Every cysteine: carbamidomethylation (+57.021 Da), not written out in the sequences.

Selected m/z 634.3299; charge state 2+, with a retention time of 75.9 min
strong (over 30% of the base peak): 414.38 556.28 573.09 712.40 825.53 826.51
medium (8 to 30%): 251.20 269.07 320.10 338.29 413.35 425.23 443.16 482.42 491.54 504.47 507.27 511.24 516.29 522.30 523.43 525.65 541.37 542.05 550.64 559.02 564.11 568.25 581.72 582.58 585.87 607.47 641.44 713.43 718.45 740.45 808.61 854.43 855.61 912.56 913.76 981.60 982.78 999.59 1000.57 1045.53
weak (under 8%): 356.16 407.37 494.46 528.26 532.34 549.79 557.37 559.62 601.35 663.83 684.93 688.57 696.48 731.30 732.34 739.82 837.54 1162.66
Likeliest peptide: DKAVNLALSSYS (0.99)
PTMs: none; Molecular formula: C55H90N14O20; Theoretical neutral mass: 1266.6456 Da; Matched intensity: 55%; From protein: Threonine synthase (thrc, Q42598); Organism: Schizosaccharomyces pombe; Observed mass: 1266.645 Da; Residues whose order the peaks leave open: D1-V4
Explained peaks: 269.07 y2 | 356.16 y3 | 443.16 y4 | 556.28 y5 | 740.45 y7 | 854.43 y8 | 414.38 b4 | 528.26 b5 | 641.44 b6 | 712.40 b7 | 825.53 b8 | 912.56 b9 | 999.59 b10 | 1162.66 b11 | 425.23 y4-18 | 837.54 y8-17 | 511.24 b5-17 | 981.60 b10-18 | 557.37 y5 13C | 713.43 b7 13C | 826.51 b8 13C | 855.61 y8 13C | 982.78 b10-18 13C | 1000.57 b10 13C

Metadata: The biological source of the sample is Schizosaccharomyces pombe OY26. Protein cleavage by Asp-N. The mass spectrometer used was LTQ Orbitrap Elite, with CID as the fragmentation method. Fragments were measured at unit resolution, so match them within 0.5 m/z.